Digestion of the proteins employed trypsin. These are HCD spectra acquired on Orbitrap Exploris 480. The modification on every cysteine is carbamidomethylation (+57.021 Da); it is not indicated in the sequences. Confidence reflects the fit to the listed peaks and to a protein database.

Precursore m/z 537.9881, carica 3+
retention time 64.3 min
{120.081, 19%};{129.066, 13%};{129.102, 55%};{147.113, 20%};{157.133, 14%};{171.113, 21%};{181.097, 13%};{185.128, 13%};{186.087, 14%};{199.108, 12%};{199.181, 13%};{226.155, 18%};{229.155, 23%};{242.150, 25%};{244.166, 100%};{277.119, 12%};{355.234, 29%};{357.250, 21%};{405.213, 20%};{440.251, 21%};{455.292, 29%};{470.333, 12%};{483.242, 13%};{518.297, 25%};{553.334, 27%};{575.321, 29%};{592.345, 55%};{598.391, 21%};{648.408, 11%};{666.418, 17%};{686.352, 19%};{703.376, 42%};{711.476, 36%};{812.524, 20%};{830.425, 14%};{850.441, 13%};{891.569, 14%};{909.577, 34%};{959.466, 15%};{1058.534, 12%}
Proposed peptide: KFELGQPTLQLLPK
Confidence: 0.99
Mods: none
Molecular formula: C76H126N18O20
Precursor error: +1.8 ppm
Intensity explained: 78%
Bonds covered: 11 of 13
Observed mass: 1610.942 Da
Order taken from the database: K1-E3
Identified fragments:
244.166	y2
129.102	y1-H2O
703.376	b6
711.476	y6
909.577	y8
355.234	internal LQL
575.321	b5
455.292	y8++
553.334	internal PTLQL
518.297	b4
242.150	internal LQ
171.113	internal LG
357.250	y3
440.251	internal QPTL
598.391	y5
147.113	y1
405.213	b3
812.524	y7
120.081	F immonium
686.352	b6-NH3
226.155	y2-H2O
666.418	internal PTLQLL
186.087	internal GQ
891.569	y8-H2O
181.097	internal PT-H2O
199.108	internal PT
277.119	internal FE
470.333	y4
Likely interfering peptide: IAAEGIVEAYIHGGGR, charge 3, m/z 538.29; its peaks: b2 185.128, y5 483.242, y8 830.425, y9 959.466, y10 1058.534